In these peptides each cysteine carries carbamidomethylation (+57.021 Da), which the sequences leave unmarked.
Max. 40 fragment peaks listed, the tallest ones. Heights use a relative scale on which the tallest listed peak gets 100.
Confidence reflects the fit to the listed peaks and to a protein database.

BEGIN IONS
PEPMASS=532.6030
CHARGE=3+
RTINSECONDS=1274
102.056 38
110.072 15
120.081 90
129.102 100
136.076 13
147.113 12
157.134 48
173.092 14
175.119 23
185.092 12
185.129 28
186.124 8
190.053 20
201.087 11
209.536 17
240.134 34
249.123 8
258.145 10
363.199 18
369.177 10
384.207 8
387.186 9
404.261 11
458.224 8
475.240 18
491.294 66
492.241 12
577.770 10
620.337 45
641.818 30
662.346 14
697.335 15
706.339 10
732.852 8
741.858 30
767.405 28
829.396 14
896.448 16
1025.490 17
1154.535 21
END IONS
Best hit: LAEKEEEFESTRK [50%] or IAEKEEEFESTRK [50%]
These differ only by I and L, which have the same mass.
Measured neutral mass: 1594.787 Da
Peaks accounted for, assuming the first: y1 at 147.11; y3 at 404.26; y4 at 491.29; y5 at 620.34; y6 at 767.41; y6++ at 384.21; y7 at 896.45; y8 at 1025.49; y9 at 1154.54; y9++ at 577.77; y10++ at 641.82; y11++ at 706.34; y12++ at 741.86; b2 at 185.13; b7 at 829.40; y1-H2O at 129.10; y11-H2O++ at 697.34; y12-H2O++ at 732.85; a2 at 157.13; int. AE-CO at 173.09; int. AE at 201.09; int. EK-H2O at 240.13; int. EK at 258.15; int. EKE-H2O at 369.18; int. EKE at 387.19; int. AEKE at 458.22; imm E at 102.06; imm F at 120.08

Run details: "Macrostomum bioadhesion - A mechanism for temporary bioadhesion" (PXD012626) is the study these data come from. The material is from Macrostomum lignano. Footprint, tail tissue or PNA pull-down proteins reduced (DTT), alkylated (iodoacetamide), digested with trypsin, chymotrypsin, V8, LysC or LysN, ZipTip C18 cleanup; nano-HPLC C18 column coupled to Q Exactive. Experimental condition: strain: DV1. Proteolytic enzyme: trypsin. Fragmentation was carried out by HCD, with Q Exactive as the instrument.